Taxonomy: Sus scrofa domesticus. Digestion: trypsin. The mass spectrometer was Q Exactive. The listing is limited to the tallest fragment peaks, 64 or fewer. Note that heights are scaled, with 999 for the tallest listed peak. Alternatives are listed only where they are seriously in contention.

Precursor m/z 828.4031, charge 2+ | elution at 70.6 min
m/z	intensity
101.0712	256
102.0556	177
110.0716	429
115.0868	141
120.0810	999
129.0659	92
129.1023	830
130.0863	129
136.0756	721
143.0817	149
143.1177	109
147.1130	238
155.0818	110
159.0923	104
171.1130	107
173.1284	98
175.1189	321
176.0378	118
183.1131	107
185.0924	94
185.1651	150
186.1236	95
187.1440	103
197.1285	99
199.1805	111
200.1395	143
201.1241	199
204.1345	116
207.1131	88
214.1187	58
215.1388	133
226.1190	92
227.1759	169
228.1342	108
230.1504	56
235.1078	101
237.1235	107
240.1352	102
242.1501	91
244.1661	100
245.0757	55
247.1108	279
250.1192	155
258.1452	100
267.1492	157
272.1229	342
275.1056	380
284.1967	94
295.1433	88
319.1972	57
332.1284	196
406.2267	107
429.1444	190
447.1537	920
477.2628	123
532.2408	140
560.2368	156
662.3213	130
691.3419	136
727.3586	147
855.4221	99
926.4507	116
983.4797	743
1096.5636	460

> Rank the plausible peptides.
[Formyl]-M[Oxidation]VGDIIGAQSYASTAK (90%)

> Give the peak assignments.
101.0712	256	imm(Q)
102.0556	177	unassigned
110.0716	429	unassigned
115.0868	141	unassigned
120.0810	999	unassigned
129.0659	92	internal GA
129.1023	830	y1-H2O
130.0863	129	y1-NH3
136.0756	721	imm(Y)
143.0817	149	unassigned
143.1177	109	internal IG-CO
147.1130	238	y1
155.0818	110	unassigned
159.0923	104	unassigned
171.1130	107	internal IG
173.1284	98	unassigned
175.1189	321	unassigned
176.0378	118	b1
183.1131	107	unassigned
185.0924	94	unassigned
185.1651	150	unassigned
186.1236	95	unassigned
187.1440	103	unassigned
197.1285	99	unassigned
199.1805	111	internal II-CO
200.1395	143	y2-H2O
201.1241	199	y2-NH3
204.1345	116	unassigned
207.1131	88	internal YA-CO
214.1187	58	unassigned
215.1388	133	unassigned
226.1190	92	unassigned
227.1759	169	internal II
228.1342	108	unassigned
230.1504	56	unassigned
235.1078	101	internal YA
237.1235	107	unassigned
240.1352	102	unassigned
242.1501	91	internal IGA
244.1661	100	unassigned
245.0757	55	unassigned
247.1108	279	a2
250.1192	155	unassigned
258.1452	100	unassigned
267.1492	157	unassigned
272.1229	342	internal VGD
275.1056	380	b2
284.1967	94	internal IIG
295.1433	88	unassigned
319.1972	57	y3
332.1284	196	b3
406.2267	107	y4
429.1444	190	b4-H2O
447.1537	920	b4
477.2628	123	y5
532.2408	140	a5
560.2368	156	b5
662.3213	130	unassigned
691.3419	136	y14++
727.3586	147	y7
855.4221	99	y8
926.4507	116	y9
983.4797	743	y10
1096.5636	460	y11